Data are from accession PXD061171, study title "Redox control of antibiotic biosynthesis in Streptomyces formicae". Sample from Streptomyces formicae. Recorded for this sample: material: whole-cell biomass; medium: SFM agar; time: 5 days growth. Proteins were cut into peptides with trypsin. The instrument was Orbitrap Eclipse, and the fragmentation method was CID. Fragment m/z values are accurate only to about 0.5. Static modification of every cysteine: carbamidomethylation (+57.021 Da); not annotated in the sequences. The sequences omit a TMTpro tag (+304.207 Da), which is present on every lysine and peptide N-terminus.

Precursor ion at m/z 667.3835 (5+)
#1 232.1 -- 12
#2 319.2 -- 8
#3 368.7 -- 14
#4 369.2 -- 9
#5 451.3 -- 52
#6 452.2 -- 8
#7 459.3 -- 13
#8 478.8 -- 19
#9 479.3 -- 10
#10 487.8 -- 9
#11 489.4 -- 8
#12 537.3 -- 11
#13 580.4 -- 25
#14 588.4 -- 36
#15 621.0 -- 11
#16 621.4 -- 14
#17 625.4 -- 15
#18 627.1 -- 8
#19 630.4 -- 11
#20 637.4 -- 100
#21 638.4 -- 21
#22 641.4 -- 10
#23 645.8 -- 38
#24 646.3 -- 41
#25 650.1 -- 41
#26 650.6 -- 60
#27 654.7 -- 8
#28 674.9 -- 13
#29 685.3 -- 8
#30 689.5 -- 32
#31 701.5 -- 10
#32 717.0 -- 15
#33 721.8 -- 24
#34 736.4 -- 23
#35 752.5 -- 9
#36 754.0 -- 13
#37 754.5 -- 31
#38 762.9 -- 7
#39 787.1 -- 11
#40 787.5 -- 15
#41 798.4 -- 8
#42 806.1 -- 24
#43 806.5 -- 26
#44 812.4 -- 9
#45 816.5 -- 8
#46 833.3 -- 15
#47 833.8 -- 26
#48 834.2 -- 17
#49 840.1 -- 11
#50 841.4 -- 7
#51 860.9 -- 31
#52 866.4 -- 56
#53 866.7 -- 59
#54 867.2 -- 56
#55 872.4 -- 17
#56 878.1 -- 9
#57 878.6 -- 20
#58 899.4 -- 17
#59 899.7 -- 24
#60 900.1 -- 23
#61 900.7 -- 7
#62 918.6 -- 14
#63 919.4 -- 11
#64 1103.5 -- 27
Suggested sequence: IAVLDTGVDATHPDLKDQVVGEK (firm)
Modifications: only the fixed ones
Formula: C129[13C]21H249N31[15N]6O46
From protein: Peptidase S8/S53 domain-containing protein (KY5_5080, A0A291QEW0)
Residues: 234-256
Order not fixed by the main ion series: I1-A2, T6-V8, D9-V19
Peak assignments: 637.4 (y3+); 866.7 (b19+++); 451.3 (y1+); 588.4 (b3+); 754.5 (y15+++); 580.4 (y2+); 736.4 (y4+); 638.4 (y3+ isotope); 918.6 (y11++ or b21+++); 368.7 (y4++); 840.1 (y18+++); 701.5 (b4+); 319.2 (y3++); 489.4 (b2+); 452.2 (y1+ isotope); 816.5 (b5+)